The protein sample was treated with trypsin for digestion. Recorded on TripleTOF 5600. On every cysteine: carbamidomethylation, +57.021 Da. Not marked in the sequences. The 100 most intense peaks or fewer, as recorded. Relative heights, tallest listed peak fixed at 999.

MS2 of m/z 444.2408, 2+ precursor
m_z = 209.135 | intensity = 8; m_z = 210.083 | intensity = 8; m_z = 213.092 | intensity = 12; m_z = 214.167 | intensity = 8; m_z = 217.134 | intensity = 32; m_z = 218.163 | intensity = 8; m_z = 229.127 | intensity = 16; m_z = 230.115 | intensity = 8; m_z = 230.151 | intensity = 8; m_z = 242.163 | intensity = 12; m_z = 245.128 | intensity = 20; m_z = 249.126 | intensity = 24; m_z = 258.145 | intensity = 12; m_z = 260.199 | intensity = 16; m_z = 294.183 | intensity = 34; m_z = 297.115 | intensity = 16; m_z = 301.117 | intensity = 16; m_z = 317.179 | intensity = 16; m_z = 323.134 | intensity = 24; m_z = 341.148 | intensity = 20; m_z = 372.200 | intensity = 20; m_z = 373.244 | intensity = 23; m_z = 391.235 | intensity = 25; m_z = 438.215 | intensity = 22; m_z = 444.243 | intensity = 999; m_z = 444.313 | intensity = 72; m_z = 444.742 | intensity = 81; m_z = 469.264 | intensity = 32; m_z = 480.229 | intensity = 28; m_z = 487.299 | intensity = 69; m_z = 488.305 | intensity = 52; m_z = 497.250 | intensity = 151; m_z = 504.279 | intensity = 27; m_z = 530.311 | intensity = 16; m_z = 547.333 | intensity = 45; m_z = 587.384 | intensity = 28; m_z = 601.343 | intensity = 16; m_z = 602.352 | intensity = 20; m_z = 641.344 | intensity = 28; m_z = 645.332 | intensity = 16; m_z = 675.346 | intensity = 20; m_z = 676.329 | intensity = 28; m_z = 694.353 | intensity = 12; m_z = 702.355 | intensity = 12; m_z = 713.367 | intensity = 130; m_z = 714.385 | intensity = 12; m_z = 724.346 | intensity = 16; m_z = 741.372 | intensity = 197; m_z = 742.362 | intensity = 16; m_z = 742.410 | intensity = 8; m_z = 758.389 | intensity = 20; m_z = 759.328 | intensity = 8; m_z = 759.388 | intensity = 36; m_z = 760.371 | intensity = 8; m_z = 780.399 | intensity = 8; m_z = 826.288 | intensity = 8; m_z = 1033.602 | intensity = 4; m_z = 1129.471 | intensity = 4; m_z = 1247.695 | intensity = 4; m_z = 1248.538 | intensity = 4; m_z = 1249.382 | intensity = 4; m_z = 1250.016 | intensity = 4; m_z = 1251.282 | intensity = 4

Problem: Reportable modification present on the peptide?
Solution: Yes. Mods: cyclisation to pyroglutamate on the N-terminus.

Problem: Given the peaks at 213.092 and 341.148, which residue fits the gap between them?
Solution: The residue matching the gap of 128.056 is glutamine (Q), residue mass 128.059.

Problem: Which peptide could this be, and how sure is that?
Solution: [Gln->pyro-Glu]-QTQRPFK [0.85]

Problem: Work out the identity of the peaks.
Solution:
213.092,b_2
249.126,b_4²⁺
294.183,y_2
323.134,b_3-H2O
341.148,b_3
391.235,y_3
444.243,precursor²⁺
444.742,precursor²⁺ iso1
480.229,b_4-NH3
497.250,b_4
530.311,y_4-NH3
547.333,y_4
724.346,b_6-NH3
741.372,b_6

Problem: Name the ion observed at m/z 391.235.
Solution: The m/z 391.235 peak is y_3, meaning the last 3 residues (PFK), charge 1+.

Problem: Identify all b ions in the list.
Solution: b2, b3, b4 and b6.

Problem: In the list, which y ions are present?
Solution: y2, y3 and y4.

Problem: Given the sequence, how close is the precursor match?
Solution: m/z (calc) = 444.2403; error = +1.1 ppm.